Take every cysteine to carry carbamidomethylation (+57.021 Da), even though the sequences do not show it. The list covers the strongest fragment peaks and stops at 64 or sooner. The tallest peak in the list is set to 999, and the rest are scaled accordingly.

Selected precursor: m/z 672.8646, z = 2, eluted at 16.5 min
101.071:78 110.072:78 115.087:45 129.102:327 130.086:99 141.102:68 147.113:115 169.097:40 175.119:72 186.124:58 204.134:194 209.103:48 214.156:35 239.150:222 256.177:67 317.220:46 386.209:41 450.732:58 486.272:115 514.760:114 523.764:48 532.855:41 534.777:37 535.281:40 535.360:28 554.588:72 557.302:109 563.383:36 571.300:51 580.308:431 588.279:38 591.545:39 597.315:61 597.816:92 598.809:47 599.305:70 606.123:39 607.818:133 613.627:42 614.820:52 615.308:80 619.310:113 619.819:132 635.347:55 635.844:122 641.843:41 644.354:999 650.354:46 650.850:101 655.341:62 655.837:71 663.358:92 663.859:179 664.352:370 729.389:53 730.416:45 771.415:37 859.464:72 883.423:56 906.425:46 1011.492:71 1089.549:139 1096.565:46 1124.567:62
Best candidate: no peptide assigned

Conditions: The sample was prepared from Homo sapiens. The sample: strain: HBLAK; material: cultured cells; genotype: empty vector control; health: benign urothelial; medium: CnT-Prime epithelial culture medium. Enzyme: trypsin. Run on Q Exactive, fragmented with HCD.